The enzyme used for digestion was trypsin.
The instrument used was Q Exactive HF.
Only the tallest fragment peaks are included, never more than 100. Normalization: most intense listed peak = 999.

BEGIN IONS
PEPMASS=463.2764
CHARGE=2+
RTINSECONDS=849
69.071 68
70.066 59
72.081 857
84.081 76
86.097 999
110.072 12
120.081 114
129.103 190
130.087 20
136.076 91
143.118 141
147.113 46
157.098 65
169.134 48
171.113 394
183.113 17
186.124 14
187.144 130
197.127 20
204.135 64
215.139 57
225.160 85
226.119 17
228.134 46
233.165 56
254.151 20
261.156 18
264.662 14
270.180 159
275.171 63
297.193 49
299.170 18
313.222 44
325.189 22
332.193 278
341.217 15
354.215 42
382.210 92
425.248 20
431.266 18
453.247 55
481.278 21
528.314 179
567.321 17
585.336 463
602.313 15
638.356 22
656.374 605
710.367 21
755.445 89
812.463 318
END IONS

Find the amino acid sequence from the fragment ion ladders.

Precursor m/z 463.2764, charge 2+, neutral mass 924.538 Da.

y ions read from the C-terminal end; the starting point is water plus a proton (19.018):
y1 147.113: +128.095 = K
y2 204.135: +57.022 = G
y3 275.171: +71.036 = A
y4 332.193: +57.022 = G
y5 431.266: +99.073 = V
y6 528.314: +97.048 = P
y7 585.336: +57.022 = G
y8 656.374: +71.038 = A
y9 755.445: +99.071 = V
y10 812.463: +57.018 = G
Step from the final y ion to the whole peptide (MH+): 113.08 = L/I

For the b series, read from the N-terminus and start from a proton (1.007):
b2 171.113: +170.106 = tentatively A + V, or G + L/I, order unknown
b3 270.180: +99.067 = V
b4 341.217: +71.037 = A

IGVAGPVGAGK is the matched peptide, and its calculated mass is 924.539 Da. The masses do not tell L from I, so that choice is not read from the ladders.

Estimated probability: 99%
Matched peaks:
- imm L/I, 86.10
- imm V, 72.08
- y8+, 656.37
- y7+, 585.34
- b2+, 171.11
- y10+, 812.46
- y4+, 332.19
- y1-H2O+, 129.10
- y6+, 528.31
- b3+, 270.18
- a2+, 143.12
- int(PVGAG), 382.21
- y9+, 755.45
- imm K-NH3, 84.08
- int(GV), 157.10
- y2+, 204.14
- y3+, 275.17
- imm P, 70.07
- int(PV-CO), 169.13
- y1+, 147.11
- int(GVA), 228.13
- a4+, 313.22
- int(VAGP), 325.19
- int(GPV), 254.15
- y1-NH3+, 130.09
- int(PV), 197.13
- y5+, 431.27
- int(AGP), 226.12
- b4+, 341.22
- y6++, 264.66
- y2-H2O+, 186.12